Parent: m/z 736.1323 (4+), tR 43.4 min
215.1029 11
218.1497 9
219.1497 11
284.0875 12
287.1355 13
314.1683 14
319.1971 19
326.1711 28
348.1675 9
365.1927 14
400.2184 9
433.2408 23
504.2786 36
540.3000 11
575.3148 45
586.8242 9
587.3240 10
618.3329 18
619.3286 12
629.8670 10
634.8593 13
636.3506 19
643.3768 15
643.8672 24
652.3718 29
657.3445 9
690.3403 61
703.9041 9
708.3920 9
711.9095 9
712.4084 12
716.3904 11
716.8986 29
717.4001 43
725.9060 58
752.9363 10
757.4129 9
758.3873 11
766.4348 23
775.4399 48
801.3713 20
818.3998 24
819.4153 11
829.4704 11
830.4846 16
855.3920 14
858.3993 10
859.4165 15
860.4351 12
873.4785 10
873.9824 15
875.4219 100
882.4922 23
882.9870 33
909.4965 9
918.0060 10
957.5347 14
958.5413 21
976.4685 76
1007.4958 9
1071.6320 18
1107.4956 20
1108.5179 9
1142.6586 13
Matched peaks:
875.4219 → y9
976.4685 → y10
690.3403 → y7
725.9060 → b13(2+)
775.4399 → b14(2+)
575.3148 → y6
717.4001 → b13-H2O(2+) 13C
504.2786 → y5
882.9870 → b16(2+) 13C
716.8986 → b13-H2O(2+)
652.3718 → b12(2+)
326.1711 → int(PVE)
818.3998 → y8
882.4922 → b16(2+)
766.4348 → b14-H2O(2+)
433.2408 → y4
801.3713 → y8-NH3
319.1971 → y3
636.3506 → b6
618.3329 → b6-H2O
873.9824 → b16-NH3(2+)
365.1927 → b3
314.1683 → int(VVD)
287.1355 → int(TGQ)
215.1029 → int(VD)
540.3000 → int(PVETL)
873.4785 → b16-H2O(2+)
918.0060 → b17(2+)
587.3240 → b11-H2O(2+) 13C
858.3993 → y9-NH3
909.4965 → b17-NH3(2+)
586.8242 → b11-H2O(2+)
218.1497 → y2
348.1675 → b3-NH3
Possible sequences: {"QVHASIKPVETLFVVDAMTGQDAANTAK": "secure"}
Modified residues: none | Formula: C128H209N35O42S | Theoretical neutral mass: 2940.5015 Da | Explained intensity: 71% | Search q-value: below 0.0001 | Neutral mass: 2940.500 Da

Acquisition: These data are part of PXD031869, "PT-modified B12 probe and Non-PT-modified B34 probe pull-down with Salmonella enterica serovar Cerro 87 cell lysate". The sample was obtained from Salmonella enterica subsp. enterica serovar Cerro. The sample: strain: Cerro 87; material: cell lysate pull-down; medium: LB; treatment: PT-modified DNA probe B12 pull-down. Protease: trypsin. Instrument: Q Exactive.